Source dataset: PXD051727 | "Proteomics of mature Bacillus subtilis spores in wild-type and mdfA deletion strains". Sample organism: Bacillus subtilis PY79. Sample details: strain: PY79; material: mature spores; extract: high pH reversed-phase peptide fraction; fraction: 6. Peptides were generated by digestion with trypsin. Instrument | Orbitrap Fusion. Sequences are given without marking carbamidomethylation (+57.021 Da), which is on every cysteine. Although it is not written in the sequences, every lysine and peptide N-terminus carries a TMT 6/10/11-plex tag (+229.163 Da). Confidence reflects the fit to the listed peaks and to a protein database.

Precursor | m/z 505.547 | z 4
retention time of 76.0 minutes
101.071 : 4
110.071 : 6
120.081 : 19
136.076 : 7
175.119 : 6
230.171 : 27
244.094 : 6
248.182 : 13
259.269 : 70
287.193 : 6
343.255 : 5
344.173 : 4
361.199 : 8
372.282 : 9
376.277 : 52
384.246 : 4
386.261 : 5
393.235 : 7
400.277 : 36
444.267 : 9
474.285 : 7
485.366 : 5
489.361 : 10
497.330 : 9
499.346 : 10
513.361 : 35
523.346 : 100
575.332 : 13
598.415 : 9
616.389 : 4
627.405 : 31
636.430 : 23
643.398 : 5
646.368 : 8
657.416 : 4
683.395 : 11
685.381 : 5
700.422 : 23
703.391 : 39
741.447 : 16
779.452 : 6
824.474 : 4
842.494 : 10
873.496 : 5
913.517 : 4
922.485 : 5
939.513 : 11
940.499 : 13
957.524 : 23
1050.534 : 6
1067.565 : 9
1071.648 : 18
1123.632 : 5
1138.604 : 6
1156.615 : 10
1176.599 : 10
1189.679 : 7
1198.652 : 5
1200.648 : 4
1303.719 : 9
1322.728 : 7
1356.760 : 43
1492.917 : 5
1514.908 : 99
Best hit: GLINNTDQANIIFK, probability 99%
Mods: only the fixed ones
Formula: C85[13C]8H153N21[15N]2O26
Calculated monoisotopic mass: 2018.1566 Da
Explained intensity: 45%
Backbone bonds with an ion: 11 of 13
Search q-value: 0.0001
Organism: Bacillus subtilis
Stretches of unproven order: Q8-A9, N10-I11
Explained peaks:
101.071 → immonium Q
120.081 → immonium F
230.171 → cleaved tag
244.094 → internal DQ
287.193 → b1+
372.282 → a2+
376.277 → y1+
400.277 → b2+
485.366 → a3+
513.361 → b3+
523.346 → y2+
627.405 → b4+
636.430 → y3+
741.447 → b5+
842.494 → b6+
939.513 → b7-H2O+
940.499 → b7-NH3+
957.524 → b7+
1067.565 → b8-H2O+
1138.604 → b9-H2O+
1156.615 → b9+